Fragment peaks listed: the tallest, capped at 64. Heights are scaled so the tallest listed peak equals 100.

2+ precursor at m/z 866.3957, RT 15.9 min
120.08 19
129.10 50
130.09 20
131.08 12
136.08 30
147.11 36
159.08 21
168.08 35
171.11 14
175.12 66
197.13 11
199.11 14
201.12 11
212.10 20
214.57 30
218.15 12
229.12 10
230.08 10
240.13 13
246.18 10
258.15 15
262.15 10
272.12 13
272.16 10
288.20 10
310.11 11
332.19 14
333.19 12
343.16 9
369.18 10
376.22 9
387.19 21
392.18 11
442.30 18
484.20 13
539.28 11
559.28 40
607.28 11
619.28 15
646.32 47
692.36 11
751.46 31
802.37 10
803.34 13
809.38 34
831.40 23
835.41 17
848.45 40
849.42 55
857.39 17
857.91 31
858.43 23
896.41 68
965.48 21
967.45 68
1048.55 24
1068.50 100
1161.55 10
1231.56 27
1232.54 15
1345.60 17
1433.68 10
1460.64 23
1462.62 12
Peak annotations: 175.12 y1, 262.15 y2, 333.19 y3, 559.28 y5, 646.32 y6, 809.38 y7, 896.41 y8, 967.45 y9, 1068.50 y10, 1231.56 y11, 1345.60 y12, 1460.64 y13, 159.08 b2, 272.16 b3, 387.19 b4, 607.28 y11-H2O++, 369.18 b4-H2O, 484.20 b5-NH3, 131.08 a2, 857.39 precursor-H2O++, 201.12 int. ID-CO, 229.12 int. ID, 230.08 int. DN, 343.16 int. IDN, 136.08 Imm-Y
Best match: SAIDNYTASYSPEASR, near certain, 99%
PTMs: none
Formula: C73H110N20O29
Calculated monoisotopic mass: 1730.7748 Da
Backbone bonds with an ion: 13 of 15
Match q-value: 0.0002

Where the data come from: The digestion used trypsin. MS2 spectra: HCD, acquired on Q Exactive HF.